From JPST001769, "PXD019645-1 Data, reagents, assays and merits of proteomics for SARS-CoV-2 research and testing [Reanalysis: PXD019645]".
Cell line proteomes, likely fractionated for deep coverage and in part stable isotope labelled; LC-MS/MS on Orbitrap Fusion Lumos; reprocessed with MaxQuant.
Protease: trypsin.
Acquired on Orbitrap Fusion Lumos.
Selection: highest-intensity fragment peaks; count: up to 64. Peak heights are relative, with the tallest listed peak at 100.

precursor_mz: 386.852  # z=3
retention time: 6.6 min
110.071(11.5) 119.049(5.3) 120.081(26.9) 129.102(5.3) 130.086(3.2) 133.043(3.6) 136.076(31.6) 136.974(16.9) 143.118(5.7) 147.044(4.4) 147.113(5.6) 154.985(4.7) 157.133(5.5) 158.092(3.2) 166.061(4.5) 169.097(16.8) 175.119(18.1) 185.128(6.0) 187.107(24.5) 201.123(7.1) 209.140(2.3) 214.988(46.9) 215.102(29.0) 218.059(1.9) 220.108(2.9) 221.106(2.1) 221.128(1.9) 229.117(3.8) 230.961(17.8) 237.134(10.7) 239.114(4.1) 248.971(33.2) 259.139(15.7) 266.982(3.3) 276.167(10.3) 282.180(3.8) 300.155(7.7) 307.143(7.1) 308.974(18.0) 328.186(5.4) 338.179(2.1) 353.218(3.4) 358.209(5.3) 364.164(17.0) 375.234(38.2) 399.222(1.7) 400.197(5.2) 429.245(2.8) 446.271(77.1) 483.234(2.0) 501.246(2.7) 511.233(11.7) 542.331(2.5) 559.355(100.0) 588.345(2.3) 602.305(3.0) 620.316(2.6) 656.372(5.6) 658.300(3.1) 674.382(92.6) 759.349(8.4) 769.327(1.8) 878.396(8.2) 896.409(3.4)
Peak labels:
- 147.113: y1
- 307.143: y2
- 364.164: y3
- 511.233: y4
- 658.300: y5
- 759.349: y6
- 896.409: y7
- 400.197: b3
- 501.246: b4
- 129.102: y1-H2O
- 130.086: y1-NH3
- 878.396: y7-H2O
- 483.234: b4-H2O
- 110.071: imm. H
- 120.081: imm. F
- 133.043: imm. C(cam)
- 136.076: imm. Y
Leading candidate: YVHTFFGC[Carbamidomethyl]K (prob. 99%)
Modifications: carbamidomethylation on C8; Calculated mass: 1157.5328 Da; Intensity explained: 19%; Cleavages seen: 7 of 8; Residues whose order the peaks leave open: Y1-V2